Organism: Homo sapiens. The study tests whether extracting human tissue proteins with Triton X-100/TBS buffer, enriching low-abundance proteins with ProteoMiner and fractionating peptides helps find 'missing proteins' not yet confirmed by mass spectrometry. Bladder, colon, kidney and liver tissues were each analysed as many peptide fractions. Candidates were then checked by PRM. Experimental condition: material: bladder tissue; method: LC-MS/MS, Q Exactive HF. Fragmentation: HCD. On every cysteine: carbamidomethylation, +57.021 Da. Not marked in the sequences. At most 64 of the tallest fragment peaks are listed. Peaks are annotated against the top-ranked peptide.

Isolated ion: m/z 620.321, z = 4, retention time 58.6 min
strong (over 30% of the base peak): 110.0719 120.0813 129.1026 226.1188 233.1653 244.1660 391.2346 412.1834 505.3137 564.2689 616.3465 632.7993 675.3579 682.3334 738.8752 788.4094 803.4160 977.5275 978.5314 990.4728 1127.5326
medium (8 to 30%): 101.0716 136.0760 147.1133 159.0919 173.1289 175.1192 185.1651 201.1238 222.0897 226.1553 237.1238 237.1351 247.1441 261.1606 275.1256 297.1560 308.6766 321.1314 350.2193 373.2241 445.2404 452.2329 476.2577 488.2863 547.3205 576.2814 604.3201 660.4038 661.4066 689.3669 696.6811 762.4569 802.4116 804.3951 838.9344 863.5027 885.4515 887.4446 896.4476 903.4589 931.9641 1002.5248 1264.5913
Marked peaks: 101.0716 -> immonium Q | 110.0719 -> immonium H | 129.1026 -> y_1-H2O | 136.0760 -> immonium Y | 147.1133 -> y_1 | 159.0919 -> immonium W | 173.1289 -> internal TV-CO | 201.1238 -> internal TV | 226.1188 -> internal PQ | 226.1553 -> y_2-H2O | 237.1351 -> internal VH | 244.1660 -> y_2 | 275.1256 -> internal HH | 297.1560 -> internal PQA | 308.6766 -> b_5 2+ | 350.2193 -> internal IVH | 373.2241 -> b_3-H2O | 391.2346 -> b_3 | 412.1834 -> internal PQAD | 445.2404 -> y_4 | 452.2329 -> b_8 2+ | 488.2863 -> b_4 | 564.2689 -> y_9 2+ | 576.2814 -> y_5 | 616.3465 -> b_5 | 632.7993 -> y_10 2+ | 682.3334 -> y_11 2+ | 689.3669 -> y_6 | 696.6811 -> y_18 3+ | 738.8752 -> y_12 2+ | 788.4094 -> y_13 2+ | 802.4116 -> b_7 | 804.3951 -> y_7 | 838.9344 -> y_14 2+ | 885.4515 -> b_8-H2O | 887.4446 -> y_15-H2O 2+ | 896.4476 -> y_15 2+ | 903.4589 -> b_8 | 931.9641 -> y_16 2+ | 990.4728 -> y_8 | 1002.5248 -> b_9 | 1127.5326 -> y_9 | 1264.5913 -> y_10
Potential peptides:
1. KVYPQADTVIVHHWDIMSNPK 99%
Modified residues: none | Intensity explained: 66% | Bond coverage: 17 of 20 | Order taken from the database: K1-Y3, S18-N19